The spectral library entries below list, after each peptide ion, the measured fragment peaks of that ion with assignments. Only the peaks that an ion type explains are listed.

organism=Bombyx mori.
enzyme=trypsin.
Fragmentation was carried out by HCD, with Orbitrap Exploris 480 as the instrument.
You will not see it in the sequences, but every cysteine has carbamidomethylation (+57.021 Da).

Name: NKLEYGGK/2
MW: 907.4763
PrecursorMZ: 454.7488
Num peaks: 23
101.108 3 immonium K
102.056 5 immonium E
129.103 100 y1-H2O
130.087 16 y1-NH3
136.077 29 immonium Y
147.114 23 y1
186.125 7 y2-H2O
204.136 17 y2
225.136 6 b2-H2O
226.120 26 b2-NH3
243.147 15 b2
261.158 30 y3
338.222 5 b3-H2O
339.206 6 b3-NH3
356.232 9 b3
389.213 4 y7-NH3²⁺
397.727 10 y7²⁺
424.222 41 y4
446.236 14 p-NH3²⁺
535.256 15 y5-H2O
648.338 3 b5
666.351 75 y6
794.449 5 y7
ID confidence: near certain

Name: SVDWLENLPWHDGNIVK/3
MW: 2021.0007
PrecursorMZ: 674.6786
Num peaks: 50
159.093 26 immonium W
159.114 100 a2
187.109 23 b2
200.141 4 int. NL-CO
215.105 1 int. VD
215.140 2 int. LE-CO
226.084 3 int. EN-H2O
228.136 2 int. NL
228.171 1 y2-H2O
243.136 6 int. LE
244.095 7 int. EN
246.183 7 y2
256.147 2 int. PW-CO
272.177 5 int. WL-CO
274.121 18 int. DW-CO
284.142 2 int. PW
300.173 4 int. WL
302.117 20 int. DW
339.169 1 int. LEN-H2O
357.179 14 int. LEN
391.716 1 y7²⁺
415.201 6 int. DWL
429.219 1 int. WLE
460.221 3 a4
470.265 2 int. LENL
484.751 1 y8²⁺
488.218 3 b4
530.335 6 y5
533.282 7 y9²⁺
543.261 1 int. WLEN
544.241 3 int. DWLE
589.822 2 y10²⁺
645.360 6 y6
646.849 1 y11²⁺
647.352 1 y11²⁺ M+1
702.363 2 y12-H2O²⁺
707.295 5 int. PWHDGN
711.367 4 y12²⁺
767.913 3 y13²⁺
782.422 10 y7
918.463 2 y15²⁺
968.500 5 y8
1048.531 3 y9-NH3
1065.555 40 y9
1178.631 4 y10
1275.638 1 y11-NH3
1292.691 4 y11
1404.710 2 y12-NH3
1421.736 4 y12
1534.824 1 y13
ID confidence: near certain

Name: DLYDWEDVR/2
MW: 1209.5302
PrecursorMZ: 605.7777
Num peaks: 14
136.077 87 immonium Y
158.094 6 y1-NH3
159.092 15 immonium W
175.120 36 y1
201.125 100 a2
229.120 16 b2
257.163 4 y2-NH3
274.189 62 y2
389.216 8 y3
431.161 3 int. DWE
518.259 8 y4
704.341 35 y5
819.368 35 y6
982.432 27 y7
ID confidence: near certain

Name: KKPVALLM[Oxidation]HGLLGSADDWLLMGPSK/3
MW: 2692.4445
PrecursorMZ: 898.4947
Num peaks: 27
234.146 6 y2
240.136 24 int. LGS-H2O
240.172 9 b2-NH3
257.199 29 b2
258.147 16 int. LGS
268.168 12 int. PVA
308.174 60 int. HGL
313.188 8 y3-H2O
331.200 45 y3
370.211 6 y4-H2O
371.231 7 int. LLGS
381.254 14 int. PVAL
388.222 100 y4
421.259 32 int. HGLL
494.338 10 int. PVALL
519.263 60 y5
632.348 40 y6
889.961 16 y17-H2O²⁺
931.511 19 y8
1046.540 10 y9
1161.574 10 y10
1219.147 12 y23²⁺
1232.620 11 y11
1319.637 13 y12
1376.665 52 y13
1489.752 28 y14
1659.858 20 y16
ID confidence: near certain